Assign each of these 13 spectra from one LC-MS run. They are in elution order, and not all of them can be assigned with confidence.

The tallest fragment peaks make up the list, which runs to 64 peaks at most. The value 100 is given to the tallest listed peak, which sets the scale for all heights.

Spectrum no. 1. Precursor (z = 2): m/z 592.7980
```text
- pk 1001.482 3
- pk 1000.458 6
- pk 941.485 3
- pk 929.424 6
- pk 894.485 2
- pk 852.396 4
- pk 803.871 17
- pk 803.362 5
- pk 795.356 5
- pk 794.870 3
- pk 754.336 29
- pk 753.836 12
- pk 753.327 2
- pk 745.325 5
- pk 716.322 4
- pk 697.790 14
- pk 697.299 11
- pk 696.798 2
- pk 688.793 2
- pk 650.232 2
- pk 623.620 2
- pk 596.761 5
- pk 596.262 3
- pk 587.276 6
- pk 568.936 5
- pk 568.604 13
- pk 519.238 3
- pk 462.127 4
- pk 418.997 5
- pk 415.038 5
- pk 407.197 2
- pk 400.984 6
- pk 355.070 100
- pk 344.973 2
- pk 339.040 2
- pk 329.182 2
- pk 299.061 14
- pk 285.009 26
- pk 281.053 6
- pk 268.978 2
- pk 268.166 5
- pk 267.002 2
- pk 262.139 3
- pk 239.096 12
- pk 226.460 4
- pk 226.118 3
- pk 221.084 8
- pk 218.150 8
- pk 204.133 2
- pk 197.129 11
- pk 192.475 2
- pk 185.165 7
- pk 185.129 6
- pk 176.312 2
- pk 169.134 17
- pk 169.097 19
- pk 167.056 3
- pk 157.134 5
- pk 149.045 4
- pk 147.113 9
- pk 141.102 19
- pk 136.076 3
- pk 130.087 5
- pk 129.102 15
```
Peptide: IAAGGVEGGGPDGK (85%); alternatively another sequence or form (15%)
Formula: C49H81N15O19
Monoisotopic mass: 1183.5833 Da
Ions assigned:
ion	m/z
y1-H2O	129.102
y1	147.113
b2	185.129
y12	1000.458
y11	929.424
y7	587.276
a2	157.134
y1-NH3	130.087
y8	716.322
y2	204.133

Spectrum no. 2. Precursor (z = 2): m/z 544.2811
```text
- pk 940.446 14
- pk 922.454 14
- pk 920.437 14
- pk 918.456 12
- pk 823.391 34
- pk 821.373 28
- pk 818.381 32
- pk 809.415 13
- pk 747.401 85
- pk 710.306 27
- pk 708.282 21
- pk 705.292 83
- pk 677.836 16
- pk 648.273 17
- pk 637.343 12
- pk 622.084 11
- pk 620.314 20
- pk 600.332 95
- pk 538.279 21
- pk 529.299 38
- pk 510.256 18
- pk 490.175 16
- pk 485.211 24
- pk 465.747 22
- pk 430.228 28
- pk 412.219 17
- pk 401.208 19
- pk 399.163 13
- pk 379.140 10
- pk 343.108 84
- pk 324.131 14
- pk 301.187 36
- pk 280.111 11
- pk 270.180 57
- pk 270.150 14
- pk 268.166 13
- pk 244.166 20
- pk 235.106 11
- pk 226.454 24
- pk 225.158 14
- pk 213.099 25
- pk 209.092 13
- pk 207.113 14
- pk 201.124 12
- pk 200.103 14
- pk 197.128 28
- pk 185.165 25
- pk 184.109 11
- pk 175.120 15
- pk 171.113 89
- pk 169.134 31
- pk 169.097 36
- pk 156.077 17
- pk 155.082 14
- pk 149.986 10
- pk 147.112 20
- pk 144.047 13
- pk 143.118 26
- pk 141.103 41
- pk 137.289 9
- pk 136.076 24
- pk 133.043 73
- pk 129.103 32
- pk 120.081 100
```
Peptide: VAVIGYGSQGH (99%)
Formula: C48H74N14O15
Monoisotopic mass: 1086.5458 Da
Specificity: one end was not made by the enzyme
Ions assigned:
ion	m/z
b2	171.113
b8	747.401
y7	705.292
b3	270.180
y8	818.381
a2	143.118
y2	213.099
y5	485.211
immonium Y	136.076
y6	648.273
y1	156.077
y3-NH3	324.131

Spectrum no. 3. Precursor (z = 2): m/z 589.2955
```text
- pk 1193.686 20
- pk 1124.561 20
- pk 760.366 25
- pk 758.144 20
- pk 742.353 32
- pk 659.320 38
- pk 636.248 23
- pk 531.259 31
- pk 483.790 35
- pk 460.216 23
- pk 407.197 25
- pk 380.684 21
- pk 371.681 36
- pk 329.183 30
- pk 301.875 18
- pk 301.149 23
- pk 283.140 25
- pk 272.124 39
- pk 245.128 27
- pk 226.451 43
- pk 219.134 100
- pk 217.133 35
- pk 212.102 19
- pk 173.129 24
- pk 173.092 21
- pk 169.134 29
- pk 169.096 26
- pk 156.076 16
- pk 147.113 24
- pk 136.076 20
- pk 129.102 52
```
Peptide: PFSGAAQTAQTV (99%)
Formula: C51H80N14O18
Monoisotopic mass: 1176.5775 Da
Ions assigned:
ion	m/z
y2	219.134
b7	659.320
a2	217.133
b8-H2O	742.353
b6	531.259
y3-H2O	329.183
b2	245.128
internal-AQT-H2O	283.140
b8	760.366
internal-AQT	301.149
b5	460.216

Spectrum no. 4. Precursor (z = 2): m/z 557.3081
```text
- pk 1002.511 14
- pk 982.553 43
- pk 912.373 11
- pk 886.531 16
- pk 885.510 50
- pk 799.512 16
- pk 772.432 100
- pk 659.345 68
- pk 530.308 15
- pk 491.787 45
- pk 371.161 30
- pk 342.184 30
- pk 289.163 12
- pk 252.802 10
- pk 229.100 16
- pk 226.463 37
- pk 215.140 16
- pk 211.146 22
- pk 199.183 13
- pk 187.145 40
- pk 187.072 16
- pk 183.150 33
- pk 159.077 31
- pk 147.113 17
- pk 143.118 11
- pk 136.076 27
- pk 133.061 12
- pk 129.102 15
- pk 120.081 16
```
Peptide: MPIIEQVGAR (99%)
Formula: C48H84N14O14S
Monoisotopic mass: 1112.6012 Da
Ions assigned:
ion	m/z
y7	772.432
y6	659.345
y8	885.510
y9²⁺	491.787
y9	982.553
internal-PI-CO	183.150
b3	342.184
internal-PI	211.146
b2	229.100
y5	530.308

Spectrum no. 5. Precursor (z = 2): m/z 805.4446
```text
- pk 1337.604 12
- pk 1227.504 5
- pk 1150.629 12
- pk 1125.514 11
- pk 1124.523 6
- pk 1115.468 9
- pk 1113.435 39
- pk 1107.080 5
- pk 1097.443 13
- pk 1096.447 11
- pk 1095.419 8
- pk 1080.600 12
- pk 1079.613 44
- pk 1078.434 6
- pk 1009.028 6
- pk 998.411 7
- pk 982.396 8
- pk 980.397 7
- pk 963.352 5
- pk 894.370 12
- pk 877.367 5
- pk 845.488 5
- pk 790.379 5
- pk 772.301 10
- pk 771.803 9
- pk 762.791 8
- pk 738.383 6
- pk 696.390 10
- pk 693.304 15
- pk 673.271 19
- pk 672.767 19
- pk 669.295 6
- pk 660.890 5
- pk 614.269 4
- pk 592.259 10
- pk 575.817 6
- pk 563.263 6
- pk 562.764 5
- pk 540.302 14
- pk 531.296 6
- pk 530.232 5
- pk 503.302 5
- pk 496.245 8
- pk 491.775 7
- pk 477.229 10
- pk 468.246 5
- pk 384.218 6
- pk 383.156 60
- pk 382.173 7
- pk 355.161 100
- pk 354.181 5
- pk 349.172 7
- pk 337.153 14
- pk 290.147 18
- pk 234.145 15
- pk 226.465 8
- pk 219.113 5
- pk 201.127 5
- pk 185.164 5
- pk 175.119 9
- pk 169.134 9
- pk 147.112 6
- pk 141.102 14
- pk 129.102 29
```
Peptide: FAAGLAPHGSGTVLVGR (90%)
Formula: C72H116N22O20
Monoisotopic mass: 1608.8736 Da
Ions assigned:
ion	m/z
b3	290.147
y11²⁺	540.302
y12	1150.629
y15²⁺	696.390
y1	175.119
y10²⁺	491.775
y12²⁺	575.817
b6	531.296
y9	845.488
b2	219.113

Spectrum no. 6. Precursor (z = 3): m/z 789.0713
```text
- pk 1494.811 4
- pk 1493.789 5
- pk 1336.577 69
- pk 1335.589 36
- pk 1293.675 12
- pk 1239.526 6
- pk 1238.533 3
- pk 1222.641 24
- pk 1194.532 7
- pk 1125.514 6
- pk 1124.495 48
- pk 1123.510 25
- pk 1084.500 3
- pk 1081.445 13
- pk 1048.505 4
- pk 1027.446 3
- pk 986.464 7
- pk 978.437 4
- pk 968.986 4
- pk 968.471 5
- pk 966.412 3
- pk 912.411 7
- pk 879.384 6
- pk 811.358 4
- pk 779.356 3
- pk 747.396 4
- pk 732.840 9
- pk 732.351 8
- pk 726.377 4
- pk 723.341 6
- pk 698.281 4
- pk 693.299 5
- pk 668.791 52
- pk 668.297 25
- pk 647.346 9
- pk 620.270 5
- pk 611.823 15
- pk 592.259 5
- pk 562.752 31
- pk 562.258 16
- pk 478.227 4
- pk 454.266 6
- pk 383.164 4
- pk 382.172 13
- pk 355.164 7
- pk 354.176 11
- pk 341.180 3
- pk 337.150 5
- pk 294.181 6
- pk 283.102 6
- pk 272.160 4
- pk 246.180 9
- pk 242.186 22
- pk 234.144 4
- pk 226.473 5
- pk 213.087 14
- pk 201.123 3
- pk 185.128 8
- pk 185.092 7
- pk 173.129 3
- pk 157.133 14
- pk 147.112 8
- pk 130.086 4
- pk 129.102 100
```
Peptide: ALSSAGN(+0.98)GNVTVAPTGAGIHEVDVK (70%); alternatively ALSSAGNGN(+0.98)VTVAPTGAGIHEVDVK (15%); alternatively another sequence or form (15%)
Localization is not certain.
Ions assigned (best match):
ion	m/z
y1-H2O	129.102
y12	1222.641
y12²⁺	611.823
a2	157.133
y13	1293.675
y2	246.180
y13²⁺	647.346
b2	185.128
y1	147.112
y15	1493.789
y6	726.377
y15²⁺	747.396
b3	272.160
y1-NH3	130.086
b4-H2O	341.180

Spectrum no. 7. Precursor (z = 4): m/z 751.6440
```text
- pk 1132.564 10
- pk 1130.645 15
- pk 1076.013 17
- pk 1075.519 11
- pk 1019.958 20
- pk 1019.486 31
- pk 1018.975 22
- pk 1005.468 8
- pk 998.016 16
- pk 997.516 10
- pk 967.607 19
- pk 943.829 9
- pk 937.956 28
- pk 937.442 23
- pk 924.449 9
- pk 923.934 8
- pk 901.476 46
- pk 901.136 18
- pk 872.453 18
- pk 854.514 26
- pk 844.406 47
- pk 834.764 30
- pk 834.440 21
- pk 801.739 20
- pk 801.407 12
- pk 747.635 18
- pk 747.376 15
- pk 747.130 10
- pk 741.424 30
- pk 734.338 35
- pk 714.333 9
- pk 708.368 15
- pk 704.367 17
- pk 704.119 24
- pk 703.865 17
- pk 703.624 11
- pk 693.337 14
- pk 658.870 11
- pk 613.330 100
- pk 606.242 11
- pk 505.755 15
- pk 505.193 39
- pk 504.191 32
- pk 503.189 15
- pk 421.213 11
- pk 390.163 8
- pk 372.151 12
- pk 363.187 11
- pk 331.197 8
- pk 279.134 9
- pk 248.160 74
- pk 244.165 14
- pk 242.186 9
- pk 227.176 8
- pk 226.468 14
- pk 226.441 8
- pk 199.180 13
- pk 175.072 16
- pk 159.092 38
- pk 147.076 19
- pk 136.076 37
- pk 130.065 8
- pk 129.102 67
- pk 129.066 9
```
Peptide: SSQSIVYINGNTYLEWYLQKPGQSPK isolated at M+3 (60%); alternatively SSQSIVYIN(+0.98)GNTYLEWYLQKPGQSPK isolated at M+2 (20%); alternatively another sequence or form (20%)
The 1 Da shift has two readings: isotope or deamidation.
Ions assigned (best match):
ion	m/z
y6	613.330
y1-H2O	129.102
immonium W	159.092
immonium Y	136.076
y7	741.424
a2	147.076
b2	175.072
b7-H2O	747.376
y2	244.165
b4-H2O	372.151
y3	331.197
b4	390.163

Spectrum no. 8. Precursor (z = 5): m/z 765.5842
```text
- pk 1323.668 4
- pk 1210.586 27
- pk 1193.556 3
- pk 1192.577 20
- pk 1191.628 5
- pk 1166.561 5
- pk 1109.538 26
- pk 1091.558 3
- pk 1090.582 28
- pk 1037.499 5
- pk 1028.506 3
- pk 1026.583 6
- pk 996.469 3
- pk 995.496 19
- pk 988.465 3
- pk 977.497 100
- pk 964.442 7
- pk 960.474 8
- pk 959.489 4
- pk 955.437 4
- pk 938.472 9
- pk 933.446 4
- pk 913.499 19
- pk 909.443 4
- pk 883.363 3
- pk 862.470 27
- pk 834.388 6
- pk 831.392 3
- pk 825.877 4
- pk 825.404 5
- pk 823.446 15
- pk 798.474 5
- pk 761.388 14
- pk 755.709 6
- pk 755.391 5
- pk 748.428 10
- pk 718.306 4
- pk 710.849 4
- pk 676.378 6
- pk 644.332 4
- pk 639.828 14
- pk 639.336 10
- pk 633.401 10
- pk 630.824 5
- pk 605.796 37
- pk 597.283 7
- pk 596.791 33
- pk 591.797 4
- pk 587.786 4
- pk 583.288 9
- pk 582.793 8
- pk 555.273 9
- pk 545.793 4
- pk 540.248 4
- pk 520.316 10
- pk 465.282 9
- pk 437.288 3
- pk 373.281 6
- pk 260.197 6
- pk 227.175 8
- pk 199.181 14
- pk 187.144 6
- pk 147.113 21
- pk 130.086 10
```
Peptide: MQVFYVNIGGGEPTVRSDFWELVDYATAHHVGVK isolated at M+2 (50%); alternatively another sequence or form (50%)
Ions assigned:
ion	m/z
b10	1109.538
y1	147.113
b8	995.496
y14-NH3²⁺	761.388
y12-H2O²⁺	639.828
y1-NH3	130.086
y6	676.378
b11	1166.561
y18²⁺	1037.499
b17-H2O²⁺	909.443

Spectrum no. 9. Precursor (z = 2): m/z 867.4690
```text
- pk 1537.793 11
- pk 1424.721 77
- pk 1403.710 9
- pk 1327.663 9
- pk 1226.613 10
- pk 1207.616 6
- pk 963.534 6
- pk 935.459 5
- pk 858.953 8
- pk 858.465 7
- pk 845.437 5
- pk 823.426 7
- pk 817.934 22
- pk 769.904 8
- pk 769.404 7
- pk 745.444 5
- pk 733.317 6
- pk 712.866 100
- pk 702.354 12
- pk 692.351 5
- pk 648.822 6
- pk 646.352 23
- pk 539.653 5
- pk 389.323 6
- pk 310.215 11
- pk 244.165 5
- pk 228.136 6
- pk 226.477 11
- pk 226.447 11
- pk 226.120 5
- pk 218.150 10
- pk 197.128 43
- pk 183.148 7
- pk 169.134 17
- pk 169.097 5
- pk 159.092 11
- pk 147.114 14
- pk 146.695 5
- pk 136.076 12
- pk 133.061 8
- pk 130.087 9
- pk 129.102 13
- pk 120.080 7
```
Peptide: VPIPTGSVTDLTAELAK with a sodium ion in place of a proton (+21.982 Da); the site is not settled (90%)
Ions assigned:
ion	m/z
y14²⁺	712.866
y14	1424.721
b2	197.128
y16²⁺	817.934
a2	169.134
y1	147.114
y1-H2O	129.102
y15	1537.793
b3	310.215
y12	1226.613
y2	218.150
y13	1327.663
y1-NH3	130.087
b14	1403.710
y15²⁺ isotope	769.904
precursor-NH3²⁺	858.953
precursor-H2O²⁺	858.465
y15²⁺	769.404
y7	745.444

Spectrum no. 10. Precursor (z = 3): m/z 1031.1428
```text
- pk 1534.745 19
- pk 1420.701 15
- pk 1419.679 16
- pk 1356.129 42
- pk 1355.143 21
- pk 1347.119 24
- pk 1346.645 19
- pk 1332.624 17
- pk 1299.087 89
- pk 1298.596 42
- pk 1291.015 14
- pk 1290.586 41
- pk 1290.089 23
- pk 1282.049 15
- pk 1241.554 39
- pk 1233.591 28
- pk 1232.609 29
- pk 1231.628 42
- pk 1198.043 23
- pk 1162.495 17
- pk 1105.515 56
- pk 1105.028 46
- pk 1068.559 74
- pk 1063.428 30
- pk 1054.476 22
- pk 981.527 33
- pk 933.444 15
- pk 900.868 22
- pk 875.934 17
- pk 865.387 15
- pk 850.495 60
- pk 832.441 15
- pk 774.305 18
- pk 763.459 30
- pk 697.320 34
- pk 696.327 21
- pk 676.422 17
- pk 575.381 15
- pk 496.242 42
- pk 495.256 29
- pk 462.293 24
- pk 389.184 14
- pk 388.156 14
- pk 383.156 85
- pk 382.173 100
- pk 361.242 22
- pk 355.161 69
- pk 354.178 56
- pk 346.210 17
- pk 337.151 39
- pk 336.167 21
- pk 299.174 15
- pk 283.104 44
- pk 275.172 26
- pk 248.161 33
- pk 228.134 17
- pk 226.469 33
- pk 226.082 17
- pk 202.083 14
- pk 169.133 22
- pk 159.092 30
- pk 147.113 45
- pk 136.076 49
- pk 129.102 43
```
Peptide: unknown

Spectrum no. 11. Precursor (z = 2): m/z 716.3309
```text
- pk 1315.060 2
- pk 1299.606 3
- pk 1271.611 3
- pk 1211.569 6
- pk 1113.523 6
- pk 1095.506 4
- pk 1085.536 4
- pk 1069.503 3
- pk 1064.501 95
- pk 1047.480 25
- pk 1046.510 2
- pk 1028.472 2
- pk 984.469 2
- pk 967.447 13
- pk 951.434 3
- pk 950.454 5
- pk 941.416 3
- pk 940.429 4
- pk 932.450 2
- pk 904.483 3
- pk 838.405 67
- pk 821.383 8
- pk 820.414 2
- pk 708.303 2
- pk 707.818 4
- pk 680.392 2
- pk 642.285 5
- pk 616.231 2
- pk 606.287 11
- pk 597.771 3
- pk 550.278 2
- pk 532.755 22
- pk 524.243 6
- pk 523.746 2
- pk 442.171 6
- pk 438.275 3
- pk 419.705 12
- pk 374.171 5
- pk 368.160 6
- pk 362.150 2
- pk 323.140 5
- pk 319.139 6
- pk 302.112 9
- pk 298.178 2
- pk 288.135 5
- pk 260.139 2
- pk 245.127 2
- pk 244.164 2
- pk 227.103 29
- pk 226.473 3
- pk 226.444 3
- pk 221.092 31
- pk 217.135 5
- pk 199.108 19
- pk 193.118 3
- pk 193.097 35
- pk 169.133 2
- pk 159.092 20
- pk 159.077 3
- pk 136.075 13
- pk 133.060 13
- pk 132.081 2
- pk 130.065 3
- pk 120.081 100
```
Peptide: unidentified

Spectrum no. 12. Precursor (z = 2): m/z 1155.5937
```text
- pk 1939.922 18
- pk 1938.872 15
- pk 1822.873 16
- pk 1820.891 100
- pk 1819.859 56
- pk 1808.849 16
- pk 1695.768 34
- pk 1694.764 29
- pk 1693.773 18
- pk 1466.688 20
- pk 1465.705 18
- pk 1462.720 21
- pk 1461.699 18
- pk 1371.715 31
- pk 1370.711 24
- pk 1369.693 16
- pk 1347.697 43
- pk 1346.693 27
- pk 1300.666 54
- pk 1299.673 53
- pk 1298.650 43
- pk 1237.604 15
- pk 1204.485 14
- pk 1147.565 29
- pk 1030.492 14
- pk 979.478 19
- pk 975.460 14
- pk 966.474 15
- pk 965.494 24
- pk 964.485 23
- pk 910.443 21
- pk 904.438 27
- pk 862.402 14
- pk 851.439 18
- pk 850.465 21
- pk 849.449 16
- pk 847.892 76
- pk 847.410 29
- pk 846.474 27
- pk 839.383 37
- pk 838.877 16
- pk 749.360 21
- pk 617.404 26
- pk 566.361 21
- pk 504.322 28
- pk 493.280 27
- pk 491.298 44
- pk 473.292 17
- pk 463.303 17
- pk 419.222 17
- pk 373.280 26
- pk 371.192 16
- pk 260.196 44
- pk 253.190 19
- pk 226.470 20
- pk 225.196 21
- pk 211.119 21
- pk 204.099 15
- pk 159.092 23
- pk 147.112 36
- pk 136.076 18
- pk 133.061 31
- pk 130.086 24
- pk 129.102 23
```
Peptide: AVEAVLDEIAPQVIGLSADDQ(+0.98)R (50%); alternatively another sequence or form (50%)
Ions assigned:
ion	m/z
y12 isotope	1300.666
y12	1299.673
y13 isotope	1371.715
y13	1370.711
y8	862.402

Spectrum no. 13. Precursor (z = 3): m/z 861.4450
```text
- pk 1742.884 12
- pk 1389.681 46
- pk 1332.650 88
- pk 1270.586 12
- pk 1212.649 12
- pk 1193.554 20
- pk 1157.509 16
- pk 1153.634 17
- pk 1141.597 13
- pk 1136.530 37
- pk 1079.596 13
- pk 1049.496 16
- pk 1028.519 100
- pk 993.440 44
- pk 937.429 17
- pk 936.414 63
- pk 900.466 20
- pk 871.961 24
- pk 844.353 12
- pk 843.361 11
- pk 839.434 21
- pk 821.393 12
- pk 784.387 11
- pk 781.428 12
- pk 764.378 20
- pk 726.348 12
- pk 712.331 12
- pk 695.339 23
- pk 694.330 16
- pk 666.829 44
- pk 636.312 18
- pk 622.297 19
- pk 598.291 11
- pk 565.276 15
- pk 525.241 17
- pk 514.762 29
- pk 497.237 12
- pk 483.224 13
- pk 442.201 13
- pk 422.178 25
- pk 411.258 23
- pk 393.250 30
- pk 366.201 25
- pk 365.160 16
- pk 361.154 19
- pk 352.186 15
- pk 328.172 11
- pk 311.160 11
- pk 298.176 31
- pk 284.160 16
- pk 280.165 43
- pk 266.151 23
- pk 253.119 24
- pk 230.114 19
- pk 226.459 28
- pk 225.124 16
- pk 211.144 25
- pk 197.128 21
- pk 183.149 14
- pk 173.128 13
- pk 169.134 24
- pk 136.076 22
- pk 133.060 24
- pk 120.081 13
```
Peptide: GWDGVVDAIDEIVAIPEDIDAAAVK isolated at M+1 (60%); alternatively another sequence or form (40%)
Ions assigned:
ion	m/z
y10	1028.519
y10²⁺	514.762
b11	1157.509
y11	1141.597
y12	1212.649
b12	1270.586

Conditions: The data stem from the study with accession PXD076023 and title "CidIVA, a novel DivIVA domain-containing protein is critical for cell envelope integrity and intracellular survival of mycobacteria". Recorded for this sample: organism: Mycobacterium smegmatis; material: cell lysate immunoprecipitate; treatment: anti-FLAG pull-down; time: 12 h growth. For digestion, trypsin was used. How were the spectra acquired? On orbitrap, using HCD.